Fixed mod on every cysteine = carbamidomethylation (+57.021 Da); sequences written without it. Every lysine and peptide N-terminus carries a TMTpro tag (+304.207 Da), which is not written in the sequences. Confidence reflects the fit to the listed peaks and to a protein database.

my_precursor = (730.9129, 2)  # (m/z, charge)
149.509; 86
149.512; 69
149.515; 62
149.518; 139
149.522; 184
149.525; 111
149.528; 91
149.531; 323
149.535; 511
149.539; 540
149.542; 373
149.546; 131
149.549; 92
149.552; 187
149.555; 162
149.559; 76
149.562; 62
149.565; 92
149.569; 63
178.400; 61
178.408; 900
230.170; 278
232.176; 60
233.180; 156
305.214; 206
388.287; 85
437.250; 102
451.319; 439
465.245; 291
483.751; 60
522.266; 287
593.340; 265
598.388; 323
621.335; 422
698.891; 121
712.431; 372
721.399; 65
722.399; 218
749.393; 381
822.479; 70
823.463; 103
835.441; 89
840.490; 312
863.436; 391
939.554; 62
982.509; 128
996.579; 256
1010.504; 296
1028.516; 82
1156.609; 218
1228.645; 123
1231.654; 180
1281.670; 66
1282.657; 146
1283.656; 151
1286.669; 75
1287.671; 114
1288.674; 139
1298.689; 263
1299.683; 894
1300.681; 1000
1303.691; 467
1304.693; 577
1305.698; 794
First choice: CGVQNFK 0.99
Theoretical neutral mass: 1459.8103 Da; Precursor error: +0.7 ppm; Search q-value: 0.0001; From protein: RNA-binding protein 10 (RBM10, P98175); Organism: Homo sapiens; Order taken from the database: none
Annotation: 451.319 y1, 621.335 b3, 863.436 b5, 749.393 b4, 712.431 y3, 598.388 y2, 840.490 y4, 1010.504 b6, 465.245 b1, 522.266 b2, 593.340 a3, 996.579 y6, 722.399 parent-NH3^2, 305.214 tag ion, 982.509 a6, 823.463 y4-NH3, 437.250 a1, 835.441 a5, 822.479 y4-H2O, 721.399 a4, 939.554 y5

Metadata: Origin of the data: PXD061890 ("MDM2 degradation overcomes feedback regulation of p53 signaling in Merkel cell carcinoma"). The sample was prepared from Homo sapiens. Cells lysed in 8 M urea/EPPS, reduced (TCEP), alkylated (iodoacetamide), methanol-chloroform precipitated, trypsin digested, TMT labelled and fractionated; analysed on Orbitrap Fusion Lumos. Digestion protease: trypsin. Acquired on Orbitrap Fusion Lumos with HCD.